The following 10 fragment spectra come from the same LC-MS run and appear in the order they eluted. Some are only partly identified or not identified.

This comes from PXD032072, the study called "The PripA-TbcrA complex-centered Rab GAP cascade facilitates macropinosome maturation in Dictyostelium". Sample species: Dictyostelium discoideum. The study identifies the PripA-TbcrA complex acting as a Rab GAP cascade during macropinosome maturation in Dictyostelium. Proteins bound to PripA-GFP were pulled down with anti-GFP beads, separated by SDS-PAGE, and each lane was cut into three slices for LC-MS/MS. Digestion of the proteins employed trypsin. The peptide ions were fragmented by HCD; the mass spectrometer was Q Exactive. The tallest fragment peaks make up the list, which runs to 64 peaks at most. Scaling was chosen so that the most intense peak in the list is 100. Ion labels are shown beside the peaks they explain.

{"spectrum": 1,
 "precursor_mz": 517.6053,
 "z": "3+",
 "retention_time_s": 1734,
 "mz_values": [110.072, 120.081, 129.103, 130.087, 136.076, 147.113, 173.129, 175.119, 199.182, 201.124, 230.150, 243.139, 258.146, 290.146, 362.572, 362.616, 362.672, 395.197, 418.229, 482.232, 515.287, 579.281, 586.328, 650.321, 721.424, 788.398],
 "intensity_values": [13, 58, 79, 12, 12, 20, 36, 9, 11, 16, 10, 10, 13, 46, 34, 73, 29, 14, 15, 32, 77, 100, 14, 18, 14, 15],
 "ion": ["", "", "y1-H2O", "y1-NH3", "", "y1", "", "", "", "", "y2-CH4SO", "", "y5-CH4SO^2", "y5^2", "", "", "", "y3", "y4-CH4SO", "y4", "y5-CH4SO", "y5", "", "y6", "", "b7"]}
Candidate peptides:
1. MNKELTALAPSTM[Oxidation]K [0.90]

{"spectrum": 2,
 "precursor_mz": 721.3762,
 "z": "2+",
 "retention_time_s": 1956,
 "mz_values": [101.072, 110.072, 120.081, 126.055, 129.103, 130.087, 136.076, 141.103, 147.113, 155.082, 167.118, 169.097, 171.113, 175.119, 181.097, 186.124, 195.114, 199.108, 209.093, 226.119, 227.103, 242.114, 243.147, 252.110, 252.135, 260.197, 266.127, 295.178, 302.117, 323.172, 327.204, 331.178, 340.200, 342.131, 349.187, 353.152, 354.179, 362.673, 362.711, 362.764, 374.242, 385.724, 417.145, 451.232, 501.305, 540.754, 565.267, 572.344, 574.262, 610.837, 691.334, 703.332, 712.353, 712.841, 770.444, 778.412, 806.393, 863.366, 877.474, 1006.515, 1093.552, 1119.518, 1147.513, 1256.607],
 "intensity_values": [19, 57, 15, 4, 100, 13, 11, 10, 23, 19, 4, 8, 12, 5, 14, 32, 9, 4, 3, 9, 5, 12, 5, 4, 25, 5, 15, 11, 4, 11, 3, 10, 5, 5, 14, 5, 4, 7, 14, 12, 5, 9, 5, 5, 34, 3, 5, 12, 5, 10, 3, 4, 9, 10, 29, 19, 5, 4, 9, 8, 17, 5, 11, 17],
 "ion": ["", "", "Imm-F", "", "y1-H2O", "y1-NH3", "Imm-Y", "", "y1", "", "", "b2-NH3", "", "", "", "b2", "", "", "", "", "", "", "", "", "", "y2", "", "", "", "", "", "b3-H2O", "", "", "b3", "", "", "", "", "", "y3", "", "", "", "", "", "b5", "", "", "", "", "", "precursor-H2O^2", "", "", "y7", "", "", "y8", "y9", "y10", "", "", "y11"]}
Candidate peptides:
1. GKYSEVFEGANIK [0.99]

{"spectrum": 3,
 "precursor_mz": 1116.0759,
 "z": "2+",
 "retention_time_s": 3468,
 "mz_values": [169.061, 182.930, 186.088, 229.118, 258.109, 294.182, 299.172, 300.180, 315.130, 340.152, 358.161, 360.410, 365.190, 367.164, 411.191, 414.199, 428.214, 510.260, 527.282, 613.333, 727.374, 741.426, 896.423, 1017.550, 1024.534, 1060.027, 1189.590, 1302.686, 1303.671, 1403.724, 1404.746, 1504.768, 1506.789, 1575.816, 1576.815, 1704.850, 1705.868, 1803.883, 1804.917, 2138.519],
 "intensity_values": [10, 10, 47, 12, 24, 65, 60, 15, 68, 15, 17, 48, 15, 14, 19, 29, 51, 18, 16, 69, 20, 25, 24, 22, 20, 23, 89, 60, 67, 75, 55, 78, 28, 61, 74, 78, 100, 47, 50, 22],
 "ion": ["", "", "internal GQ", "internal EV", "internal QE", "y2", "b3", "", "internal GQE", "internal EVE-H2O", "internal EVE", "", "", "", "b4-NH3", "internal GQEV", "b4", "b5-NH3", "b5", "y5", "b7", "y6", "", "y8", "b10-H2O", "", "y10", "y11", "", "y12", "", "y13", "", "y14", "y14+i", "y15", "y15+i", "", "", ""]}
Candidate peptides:
1. IGQEVEATTLGDEFKGYVFK [0.99]

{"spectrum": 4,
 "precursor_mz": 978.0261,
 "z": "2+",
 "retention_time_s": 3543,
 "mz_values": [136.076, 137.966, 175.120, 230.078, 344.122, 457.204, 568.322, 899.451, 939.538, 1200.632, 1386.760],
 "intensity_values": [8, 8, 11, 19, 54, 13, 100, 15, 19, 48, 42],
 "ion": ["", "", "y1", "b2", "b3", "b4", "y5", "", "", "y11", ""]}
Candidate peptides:
1. DNNLLGKFDLSGIPPAQR [0.90]

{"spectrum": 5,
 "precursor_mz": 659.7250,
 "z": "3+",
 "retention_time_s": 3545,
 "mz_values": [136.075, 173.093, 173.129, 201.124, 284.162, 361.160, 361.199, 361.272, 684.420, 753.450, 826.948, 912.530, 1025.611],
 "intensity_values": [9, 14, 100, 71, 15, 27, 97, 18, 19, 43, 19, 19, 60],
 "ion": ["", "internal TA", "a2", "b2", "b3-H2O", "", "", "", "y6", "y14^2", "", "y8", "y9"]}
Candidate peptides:
1. TVTAVNGPLVILDNIRGPK [0.90]

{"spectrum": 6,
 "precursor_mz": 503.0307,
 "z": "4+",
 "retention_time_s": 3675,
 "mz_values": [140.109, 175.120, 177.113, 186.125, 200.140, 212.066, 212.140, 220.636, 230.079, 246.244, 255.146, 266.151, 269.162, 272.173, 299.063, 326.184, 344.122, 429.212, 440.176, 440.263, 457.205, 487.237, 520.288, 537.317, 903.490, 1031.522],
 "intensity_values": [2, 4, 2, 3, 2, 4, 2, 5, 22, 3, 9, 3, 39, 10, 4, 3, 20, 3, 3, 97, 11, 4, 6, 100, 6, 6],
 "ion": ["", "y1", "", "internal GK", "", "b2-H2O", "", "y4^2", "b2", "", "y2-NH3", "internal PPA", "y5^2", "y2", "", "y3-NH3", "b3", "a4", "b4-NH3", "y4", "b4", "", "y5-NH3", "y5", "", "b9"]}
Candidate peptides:
1. DNNLLGKFELTNIPPAPR [0.90]

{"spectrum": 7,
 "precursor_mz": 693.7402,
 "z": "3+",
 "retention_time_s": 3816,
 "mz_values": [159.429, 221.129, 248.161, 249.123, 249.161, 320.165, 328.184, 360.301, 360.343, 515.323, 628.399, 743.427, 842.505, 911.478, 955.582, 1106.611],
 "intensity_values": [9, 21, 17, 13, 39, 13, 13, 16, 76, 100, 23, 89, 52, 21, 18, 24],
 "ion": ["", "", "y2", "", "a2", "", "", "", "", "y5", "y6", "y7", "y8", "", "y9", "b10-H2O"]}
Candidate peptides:
1. IYSPHVVNLTLVDLPGITK [0.90]

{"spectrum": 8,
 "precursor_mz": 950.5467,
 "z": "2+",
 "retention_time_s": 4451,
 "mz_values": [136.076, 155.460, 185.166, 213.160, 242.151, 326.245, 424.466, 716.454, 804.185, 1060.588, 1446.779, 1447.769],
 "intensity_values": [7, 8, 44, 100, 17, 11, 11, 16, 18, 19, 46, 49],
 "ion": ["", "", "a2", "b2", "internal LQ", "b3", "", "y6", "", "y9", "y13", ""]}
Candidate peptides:
1. IVLQGTDLTQDILETIK [0.90]

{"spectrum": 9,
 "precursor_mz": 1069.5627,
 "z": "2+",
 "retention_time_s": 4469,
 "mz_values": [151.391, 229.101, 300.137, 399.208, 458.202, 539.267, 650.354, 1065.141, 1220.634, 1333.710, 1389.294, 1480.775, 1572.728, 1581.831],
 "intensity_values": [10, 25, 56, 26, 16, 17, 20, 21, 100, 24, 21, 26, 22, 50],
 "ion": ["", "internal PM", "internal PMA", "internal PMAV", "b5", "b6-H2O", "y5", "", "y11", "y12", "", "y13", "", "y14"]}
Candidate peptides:
1. GTPMAVTFIGNNTAIQDLFK [0.90]

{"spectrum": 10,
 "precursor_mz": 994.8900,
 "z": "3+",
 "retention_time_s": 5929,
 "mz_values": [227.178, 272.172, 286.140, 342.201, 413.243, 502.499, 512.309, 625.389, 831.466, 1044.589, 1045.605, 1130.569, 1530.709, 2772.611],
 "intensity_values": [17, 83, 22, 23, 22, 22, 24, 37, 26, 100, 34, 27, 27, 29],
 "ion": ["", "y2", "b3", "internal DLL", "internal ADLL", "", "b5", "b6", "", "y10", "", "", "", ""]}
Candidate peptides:
1. VADLLLLDVAPLSM[Oxidation]GLETAGGVMTTLIPR [0.30]
2. VADILLLDVAPLSM[Oxidation]GLETAGGVMTTLIPR [0.30]
3. something unlisted [0.40]
These differ only by I and L, which have the same mass.